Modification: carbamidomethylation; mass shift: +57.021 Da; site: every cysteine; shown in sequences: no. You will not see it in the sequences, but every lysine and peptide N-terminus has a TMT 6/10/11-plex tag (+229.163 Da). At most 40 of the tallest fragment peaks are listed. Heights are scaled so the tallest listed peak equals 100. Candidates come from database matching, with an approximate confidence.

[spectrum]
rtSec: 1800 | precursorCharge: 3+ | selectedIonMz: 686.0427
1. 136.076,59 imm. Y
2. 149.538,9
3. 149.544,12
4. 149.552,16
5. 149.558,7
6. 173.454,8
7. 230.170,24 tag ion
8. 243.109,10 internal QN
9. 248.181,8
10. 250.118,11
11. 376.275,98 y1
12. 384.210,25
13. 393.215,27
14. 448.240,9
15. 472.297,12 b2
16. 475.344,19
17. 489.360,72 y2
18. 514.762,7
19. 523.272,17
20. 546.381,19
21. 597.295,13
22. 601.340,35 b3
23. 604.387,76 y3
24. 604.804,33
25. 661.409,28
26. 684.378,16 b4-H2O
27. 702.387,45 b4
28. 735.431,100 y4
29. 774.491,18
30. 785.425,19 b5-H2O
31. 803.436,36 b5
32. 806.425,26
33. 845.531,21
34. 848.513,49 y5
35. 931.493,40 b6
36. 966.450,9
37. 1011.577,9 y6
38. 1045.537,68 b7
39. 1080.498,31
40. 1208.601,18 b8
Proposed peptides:
1) EIETTQNYLMDIK, secure, 99%
Mods: only the fixed ones
Theoretical neutral mass: 2055.0964 Da
Explained intensity: 68%
Cleavages seen: 11 of 12
Taxon: Homo sapiens
Neutral mass: 2055.106 Da

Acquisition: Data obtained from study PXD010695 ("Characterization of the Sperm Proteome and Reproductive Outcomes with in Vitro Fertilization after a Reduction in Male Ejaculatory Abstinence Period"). The sample originates from Homo sapiens. Sample details: material: sperm from semen; clinical group: normal. The sample was digested using trypsin. Spectra were recorded on Orbitrap Fusion using HCD fragmentation.